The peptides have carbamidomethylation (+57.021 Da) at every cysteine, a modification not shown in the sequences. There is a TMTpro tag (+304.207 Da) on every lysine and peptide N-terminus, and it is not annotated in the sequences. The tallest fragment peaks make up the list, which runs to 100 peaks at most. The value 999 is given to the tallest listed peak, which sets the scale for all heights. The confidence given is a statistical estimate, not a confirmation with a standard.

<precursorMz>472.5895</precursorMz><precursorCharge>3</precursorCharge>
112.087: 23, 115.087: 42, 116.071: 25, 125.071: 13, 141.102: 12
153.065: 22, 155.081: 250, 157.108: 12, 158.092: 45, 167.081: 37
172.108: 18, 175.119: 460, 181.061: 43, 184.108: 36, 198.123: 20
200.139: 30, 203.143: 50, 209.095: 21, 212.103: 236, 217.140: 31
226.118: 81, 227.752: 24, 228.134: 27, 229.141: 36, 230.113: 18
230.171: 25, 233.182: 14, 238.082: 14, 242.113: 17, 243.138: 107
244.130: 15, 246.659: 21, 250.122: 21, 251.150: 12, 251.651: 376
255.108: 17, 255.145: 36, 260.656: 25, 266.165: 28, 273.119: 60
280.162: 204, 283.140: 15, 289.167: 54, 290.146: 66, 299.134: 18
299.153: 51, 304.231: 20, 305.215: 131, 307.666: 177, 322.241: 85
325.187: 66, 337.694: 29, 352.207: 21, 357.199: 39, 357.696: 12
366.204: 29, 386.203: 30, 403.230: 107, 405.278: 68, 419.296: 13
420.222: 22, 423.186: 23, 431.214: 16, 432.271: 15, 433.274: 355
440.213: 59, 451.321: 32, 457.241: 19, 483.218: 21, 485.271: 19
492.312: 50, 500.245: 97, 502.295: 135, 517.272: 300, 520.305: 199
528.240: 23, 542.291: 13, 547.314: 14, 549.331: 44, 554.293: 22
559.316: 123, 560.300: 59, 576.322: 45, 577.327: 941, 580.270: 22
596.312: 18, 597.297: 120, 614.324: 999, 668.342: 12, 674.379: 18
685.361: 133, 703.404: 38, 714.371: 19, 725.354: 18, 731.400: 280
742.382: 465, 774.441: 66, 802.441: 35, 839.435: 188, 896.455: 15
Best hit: QSGPGAPNLDR
Posterior probability: 99%
Other possibilities: none
Elemental formula: C53[13C]7H99N17[15N]2O20
Matched intensity: 78%
Bond coverage: 10 of 10
Organism: Homo sapiens
Neutral mass: 1414.747 Da
Residues whose order the peaks leave open: none
Annotation: 112.087 imm. R-NH3, 155.081 internal-GP, 157.108 y1-H2O, 158.092 y1-NH3, 175.119 y1, 184.108 internal-PN-CO, 200.139 internal-NL-CO, 212.103 internal-PN, 226.118 internal-PGA, 228.134 internal-NL, 242.113 internal-SGP, 273.119 y2-NH3, 283.140 internal-APN, 290.146 y2, 299.134 internal-SGPG, 299.153 y5-NH3(2+), 305.215 whole tag, 307.666 y5(2+), 325.187 internal-PNL, 386.203 y3-NH3, 403.230 y3, 405.278 a1, 420.222 y8(2+), 433.274 b1, 440.213 internal-PNLD, 492.312 a2, 500.245 y4-NH3, 502.295 b2-H2O, 517.272 y4, 520.305 b2, 549.331 a3, 559.316 b3-H2O, 560.300 b3-NH3, 577.327 b3, 596.312 y5-H2O, 597.297 y5-NH3, 614.324 y5, 668.342 y6-NH3, 674.379 b4, 685.361 y6, 703.404 a5, 714.371 b5-NH3, 725.354 y7-NH3, 731.400 b5, 742.382 y7, 774.441 a6, 802.441 b6, 839.435 y8, 896.455 y9

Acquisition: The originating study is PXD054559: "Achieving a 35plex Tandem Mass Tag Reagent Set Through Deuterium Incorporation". Sampled organism(s): Homo sapiens. Conditions of this sample: material: cells. The proteins had been digested by trypsin. The technique used to fragment the peptides was HCD.